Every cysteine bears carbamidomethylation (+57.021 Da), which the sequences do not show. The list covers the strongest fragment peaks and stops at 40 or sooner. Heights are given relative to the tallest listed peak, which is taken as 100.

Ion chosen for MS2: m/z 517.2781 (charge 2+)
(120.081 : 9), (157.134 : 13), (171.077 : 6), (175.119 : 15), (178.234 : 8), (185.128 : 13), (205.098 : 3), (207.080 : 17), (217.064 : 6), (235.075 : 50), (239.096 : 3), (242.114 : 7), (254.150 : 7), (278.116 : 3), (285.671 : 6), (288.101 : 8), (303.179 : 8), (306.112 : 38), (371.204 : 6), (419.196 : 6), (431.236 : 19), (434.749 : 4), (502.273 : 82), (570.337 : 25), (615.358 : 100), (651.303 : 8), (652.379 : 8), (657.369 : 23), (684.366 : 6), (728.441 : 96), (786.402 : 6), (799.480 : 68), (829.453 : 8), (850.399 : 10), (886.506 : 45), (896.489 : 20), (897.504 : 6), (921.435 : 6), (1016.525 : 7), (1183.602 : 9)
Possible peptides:
1) M[Oxidation]SALLAQQR (confidence 99%)
Modifications: oxidation on M1
Formula: C42H76N14O14S
Monoisotopic mass: 1032.5386 Da
Error: +2.9 ppm
Taxon: Trichoplusia ni
Residues the ladder does not order: none
Peak annotations:
175.119  y1 +R
303.179  y2 +Q
431.236  y3 +Q
502.273  y4 +A
615.358  y5 +L
728.441  y6 +L
799.480  y7 +A
886.506  y8 +S
235.075  b2 +M[Oxidation]S
306.112  b3 +A
419.196  b4 +L
434.749  y8-H2O^2
171.077  b2-CH4SO
217.064  b2-H2O
242.114  b3-CH4SO
288.101  b3-H2O
207.080  a2
278.116  a3
157.134  int AL-CO
185.128  int AL

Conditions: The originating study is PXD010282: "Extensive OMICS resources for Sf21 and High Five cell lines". Species in the dataset: Spodoptera frugiperda and Trichoplusia ni. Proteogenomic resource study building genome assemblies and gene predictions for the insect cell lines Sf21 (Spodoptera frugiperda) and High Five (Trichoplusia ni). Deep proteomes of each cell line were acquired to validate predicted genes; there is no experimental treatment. The sample: strain: High Five; material: cells; extract: tryptic peptides, high pH reversed-phase prefractionated; method: MaxQuant Andromeda peak list, HCD FTMS. For digestion, trypsin was used. Note that fragments of known charge are reported as if singly charged.